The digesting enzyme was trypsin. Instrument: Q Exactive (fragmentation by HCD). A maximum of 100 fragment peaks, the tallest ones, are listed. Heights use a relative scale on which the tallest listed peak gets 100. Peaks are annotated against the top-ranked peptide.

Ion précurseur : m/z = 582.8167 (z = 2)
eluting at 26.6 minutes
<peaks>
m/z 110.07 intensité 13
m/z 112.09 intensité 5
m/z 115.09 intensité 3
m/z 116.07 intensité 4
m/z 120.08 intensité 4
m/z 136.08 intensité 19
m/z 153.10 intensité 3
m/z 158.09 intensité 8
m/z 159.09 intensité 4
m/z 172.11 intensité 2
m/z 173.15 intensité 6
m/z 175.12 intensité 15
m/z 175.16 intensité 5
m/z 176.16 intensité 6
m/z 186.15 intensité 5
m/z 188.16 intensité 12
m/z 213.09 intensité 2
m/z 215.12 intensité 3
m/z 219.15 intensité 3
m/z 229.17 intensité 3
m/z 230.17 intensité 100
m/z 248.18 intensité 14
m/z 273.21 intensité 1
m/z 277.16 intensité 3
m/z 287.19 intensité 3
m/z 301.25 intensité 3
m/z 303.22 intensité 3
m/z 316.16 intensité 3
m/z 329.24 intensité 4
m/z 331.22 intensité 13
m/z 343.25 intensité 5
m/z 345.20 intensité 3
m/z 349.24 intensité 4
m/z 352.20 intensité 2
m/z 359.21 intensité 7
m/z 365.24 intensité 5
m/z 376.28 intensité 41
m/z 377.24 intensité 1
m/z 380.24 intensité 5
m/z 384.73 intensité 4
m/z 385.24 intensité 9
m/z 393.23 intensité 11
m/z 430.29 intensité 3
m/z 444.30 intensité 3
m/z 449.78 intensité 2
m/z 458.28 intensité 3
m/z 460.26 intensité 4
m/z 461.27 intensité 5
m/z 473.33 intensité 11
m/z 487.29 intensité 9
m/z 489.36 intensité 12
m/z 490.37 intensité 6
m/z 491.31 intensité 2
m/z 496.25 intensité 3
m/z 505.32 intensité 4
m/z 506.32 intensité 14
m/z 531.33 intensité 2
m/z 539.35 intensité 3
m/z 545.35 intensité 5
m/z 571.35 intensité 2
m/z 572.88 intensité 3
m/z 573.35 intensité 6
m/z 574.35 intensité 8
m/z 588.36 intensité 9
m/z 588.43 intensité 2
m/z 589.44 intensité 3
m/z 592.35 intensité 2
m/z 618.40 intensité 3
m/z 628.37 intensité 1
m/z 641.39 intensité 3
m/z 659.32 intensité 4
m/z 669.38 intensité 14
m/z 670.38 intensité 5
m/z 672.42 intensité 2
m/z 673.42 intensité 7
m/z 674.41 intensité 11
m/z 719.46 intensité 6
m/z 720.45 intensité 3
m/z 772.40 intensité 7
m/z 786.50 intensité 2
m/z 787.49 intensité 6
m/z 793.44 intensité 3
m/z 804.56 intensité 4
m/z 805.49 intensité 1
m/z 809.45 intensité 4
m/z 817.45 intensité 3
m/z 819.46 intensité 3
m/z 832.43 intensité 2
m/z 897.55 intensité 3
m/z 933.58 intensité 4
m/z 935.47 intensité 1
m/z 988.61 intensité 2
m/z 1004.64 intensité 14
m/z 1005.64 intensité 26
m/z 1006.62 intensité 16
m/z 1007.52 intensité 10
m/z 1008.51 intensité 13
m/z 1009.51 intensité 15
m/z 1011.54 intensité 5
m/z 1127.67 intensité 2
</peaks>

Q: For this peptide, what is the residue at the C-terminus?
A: R, that is, arginine.

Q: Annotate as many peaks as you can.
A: 112.09 is imm(R-NH3); 136.08 is imm(Y); 158.09 is y1-NH3; 175.12 is y1; 215.12 is y2-NH3; 230.17 is intact tag; 316.16 is y3-NH3; 365.24 is a1; 393.23 is b1; 496.25 is y4; 506.32 is b2; 641.39 is a3; 659.32 is y5; 669.38 is b3; 772.40 is y6

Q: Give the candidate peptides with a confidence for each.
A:
* (tmt)-YLYYTGR [98%]